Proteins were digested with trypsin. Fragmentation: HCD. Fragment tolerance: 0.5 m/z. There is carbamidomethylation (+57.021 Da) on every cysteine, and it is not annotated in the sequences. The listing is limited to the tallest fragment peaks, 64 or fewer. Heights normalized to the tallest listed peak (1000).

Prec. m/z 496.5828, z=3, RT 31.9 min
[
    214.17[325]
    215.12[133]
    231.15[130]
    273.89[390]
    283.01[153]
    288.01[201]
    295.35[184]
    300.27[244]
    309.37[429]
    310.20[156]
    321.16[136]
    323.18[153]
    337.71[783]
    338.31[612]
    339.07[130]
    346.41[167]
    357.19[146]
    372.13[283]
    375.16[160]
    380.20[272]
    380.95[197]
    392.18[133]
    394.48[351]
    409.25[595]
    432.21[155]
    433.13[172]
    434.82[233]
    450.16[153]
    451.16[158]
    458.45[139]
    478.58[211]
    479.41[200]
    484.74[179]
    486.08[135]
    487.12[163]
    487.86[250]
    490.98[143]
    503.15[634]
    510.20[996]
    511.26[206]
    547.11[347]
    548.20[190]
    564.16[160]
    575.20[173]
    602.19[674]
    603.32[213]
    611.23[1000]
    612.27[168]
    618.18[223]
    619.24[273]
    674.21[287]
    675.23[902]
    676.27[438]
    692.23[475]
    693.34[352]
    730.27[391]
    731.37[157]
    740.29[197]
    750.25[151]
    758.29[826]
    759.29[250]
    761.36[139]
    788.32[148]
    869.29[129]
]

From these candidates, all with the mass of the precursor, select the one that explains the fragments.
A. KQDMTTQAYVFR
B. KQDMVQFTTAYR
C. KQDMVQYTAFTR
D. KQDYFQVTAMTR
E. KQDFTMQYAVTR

Option B, KQDMVQFTTAYR.

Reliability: 99%
What each peak is: b3 372.13; y3 409.25; b4-NH3 486.08; b4 503.15; y4 510.20; y4 13C 511.26; b5 602.19; b5 13C 603.32; y5 611.23; y5 13C 612.27; b6 730.27; b6 13C 731.37; y6 758.29; y6 13C 759.29